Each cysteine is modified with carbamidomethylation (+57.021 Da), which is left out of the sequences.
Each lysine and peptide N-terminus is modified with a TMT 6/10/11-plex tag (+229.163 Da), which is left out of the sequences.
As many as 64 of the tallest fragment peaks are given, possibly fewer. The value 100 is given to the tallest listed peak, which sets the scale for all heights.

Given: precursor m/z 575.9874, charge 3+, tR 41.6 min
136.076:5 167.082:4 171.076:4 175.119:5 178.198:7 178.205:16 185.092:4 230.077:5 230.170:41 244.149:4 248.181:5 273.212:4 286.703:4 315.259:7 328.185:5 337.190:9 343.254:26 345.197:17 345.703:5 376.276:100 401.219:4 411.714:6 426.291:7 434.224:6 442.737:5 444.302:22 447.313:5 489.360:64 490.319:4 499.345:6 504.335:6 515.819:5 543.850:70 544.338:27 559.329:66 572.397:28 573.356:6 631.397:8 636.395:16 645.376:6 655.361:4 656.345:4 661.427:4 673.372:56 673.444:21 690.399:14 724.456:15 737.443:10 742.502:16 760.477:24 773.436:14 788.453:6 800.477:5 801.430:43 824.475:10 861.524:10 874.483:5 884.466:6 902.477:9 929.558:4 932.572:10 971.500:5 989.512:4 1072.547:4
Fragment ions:
376.276,y1
489.360,y2
636.395,y3
737.443,y4
824.475,y5
343.254,b1
444.302,b2
559.329,b3
673.372,b4
801.430,b5
902.477,b6
989.512,b7
572.397,y3-64
673.444,y4-64
760.477,y5-64
861.524,y6-64
426.291,b2-18
655.361,b4-18
656.345,b4-17
884.466,b6-18
971.500,b7-18
1072.547,b8-18
315.259,a1
645.376,a4
773.436,a5
874.483,a6
230.077,int DN
230.170,tag ion
First choice: LTDNQTSTM(+15.99)IK
Chance of being right: 0.99
Modified residues: oxidation on M9
Theoretical neutral mass: 1724.9384 Da
Precursor error: +1.1 ppm
Share of listed intensity explained: 65%
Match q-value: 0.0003

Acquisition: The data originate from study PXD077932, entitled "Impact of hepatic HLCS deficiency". The sample was sourced from Mus musculus. Recorded for this sample: run type: fraction series; material: liver; genotype: Hlcs floxed; time: 24 h fasted; tmt mix: eGFP-injected control and iCre-injected Hlcs liver knockout; fraction: 3. The enzyme used for digestion was trypsin. Acquisition: HCD on Orbitrap Fusion Lumos.